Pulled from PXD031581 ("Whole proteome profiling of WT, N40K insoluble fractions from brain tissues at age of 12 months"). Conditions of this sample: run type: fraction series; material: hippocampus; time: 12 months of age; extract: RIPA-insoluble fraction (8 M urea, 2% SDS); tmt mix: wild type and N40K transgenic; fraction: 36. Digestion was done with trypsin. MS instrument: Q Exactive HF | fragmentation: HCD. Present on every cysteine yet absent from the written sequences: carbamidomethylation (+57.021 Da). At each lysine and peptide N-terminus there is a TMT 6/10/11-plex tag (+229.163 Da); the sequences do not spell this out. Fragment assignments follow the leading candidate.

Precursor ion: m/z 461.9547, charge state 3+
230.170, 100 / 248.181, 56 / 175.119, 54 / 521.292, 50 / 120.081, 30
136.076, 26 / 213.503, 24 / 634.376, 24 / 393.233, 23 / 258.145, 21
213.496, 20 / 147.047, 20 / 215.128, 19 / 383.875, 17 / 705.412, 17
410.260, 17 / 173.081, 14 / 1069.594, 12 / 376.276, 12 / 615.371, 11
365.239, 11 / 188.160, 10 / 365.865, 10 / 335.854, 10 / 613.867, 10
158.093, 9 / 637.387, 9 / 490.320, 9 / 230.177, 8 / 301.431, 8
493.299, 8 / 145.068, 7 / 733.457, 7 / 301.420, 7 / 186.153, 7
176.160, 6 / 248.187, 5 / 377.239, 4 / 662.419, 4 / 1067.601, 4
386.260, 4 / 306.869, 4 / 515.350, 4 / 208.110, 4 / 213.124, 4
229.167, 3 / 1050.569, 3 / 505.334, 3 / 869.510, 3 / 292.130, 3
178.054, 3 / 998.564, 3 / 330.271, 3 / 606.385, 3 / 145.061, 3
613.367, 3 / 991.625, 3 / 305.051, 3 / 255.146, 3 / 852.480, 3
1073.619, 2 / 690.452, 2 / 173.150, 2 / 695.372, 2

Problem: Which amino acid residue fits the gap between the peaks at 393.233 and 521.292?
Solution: The interval measures 128.059 and matches glutamine (Q), residue mass 128.059.

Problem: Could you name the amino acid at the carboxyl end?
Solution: That is arginine (R).

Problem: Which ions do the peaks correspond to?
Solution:
y1 +R 175.119
y6 991.625
b1 +Y 393.233
b2 +Q 521.292
b3 +L 634.376
b4 +A 705.412
b5 +F 852.480
y1-NH3 158.093
y2-NH3 515.350
y3-NH3 662.419
y4-NH3 733.457
a1 365.239
a2 493.299
a3 606.385
imm F 120.081
imm Y 136.076
tag ion 230.170

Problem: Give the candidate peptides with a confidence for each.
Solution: YQLAFKR
Probability: 99%

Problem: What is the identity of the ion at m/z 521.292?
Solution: Peak at m/z 521.292, assigned b2: the first 2 residues (YQ), charge 1+.

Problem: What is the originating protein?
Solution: Guanine nucleotide-binding protein G(I)/G(S)/G(O) subunit gamma-13 (Gng13, Q9JMF3), residues 18 to 24.

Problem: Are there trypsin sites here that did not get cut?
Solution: Yes, 1: after K6.